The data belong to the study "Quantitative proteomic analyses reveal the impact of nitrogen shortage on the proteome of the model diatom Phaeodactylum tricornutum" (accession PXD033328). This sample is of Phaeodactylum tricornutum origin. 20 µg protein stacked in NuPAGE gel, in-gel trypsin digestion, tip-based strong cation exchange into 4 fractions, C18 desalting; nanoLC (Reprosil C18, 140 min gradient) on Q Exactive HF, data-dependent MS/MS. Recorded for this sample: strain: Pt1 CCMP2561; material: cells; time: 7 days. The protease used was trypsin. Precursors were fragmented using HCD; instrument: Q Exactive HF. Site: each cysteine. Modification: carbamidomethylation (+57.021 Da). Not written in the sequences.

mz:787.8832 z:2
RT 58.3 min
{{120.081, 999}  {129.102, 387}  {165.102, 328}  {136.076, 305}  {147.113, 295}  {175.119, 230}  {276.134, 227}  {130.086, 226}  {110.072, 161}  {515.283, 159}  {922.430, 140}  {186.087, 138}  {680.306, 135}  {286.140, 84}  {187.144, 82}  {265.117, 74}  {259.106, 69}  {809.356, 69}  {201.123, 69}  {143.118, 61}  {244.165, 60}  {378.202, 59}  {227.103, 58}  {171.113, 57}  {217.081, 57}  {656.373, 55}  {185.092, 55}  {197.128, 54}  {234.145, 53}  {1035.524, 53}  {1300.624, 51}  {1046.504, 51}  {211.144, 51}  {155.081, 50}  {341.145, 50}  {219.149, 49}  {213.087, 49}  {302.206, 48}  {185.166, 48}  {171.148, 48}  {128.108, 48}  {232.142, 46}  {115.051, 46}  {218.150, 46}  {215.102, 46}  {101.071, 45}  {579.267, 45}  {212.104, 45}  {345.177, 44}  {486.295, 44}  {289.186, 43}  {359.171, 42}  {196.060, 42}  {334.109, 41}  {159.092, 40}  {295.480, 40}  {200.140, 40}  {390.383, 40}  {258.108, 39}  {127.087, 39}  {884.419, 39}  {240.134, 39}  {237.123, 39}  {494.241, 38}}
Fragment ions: y1 +K 147.113; y2 +S 234.145; y5 +TDE 579.267; y6 +T 680.306; y7 +E 809.356; y8 +L 922.430; y9 +L 1035.524; b2 +FQ 276.134; y1-H2O 129.102; y1-NH3 130.086; y3-H2O 345.177; b2-NH3 259.106; b3-H2O 359.171; int. TD 217.081; int. TY-CO 237.123; int. TY 265.117; int. TYL 378.202; immonium Q 101.071; immonium F 120.081; immonium Y 136.076
Best candidate: FQTYLLETTDESK
Match probability: 0.99
Modifications: none
Calculated mass: 1573.7512 Da
Matched intensity: 53%
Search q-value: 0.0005
Residues the ladder does not order: F1-Q2, T3-Y4, T9-E11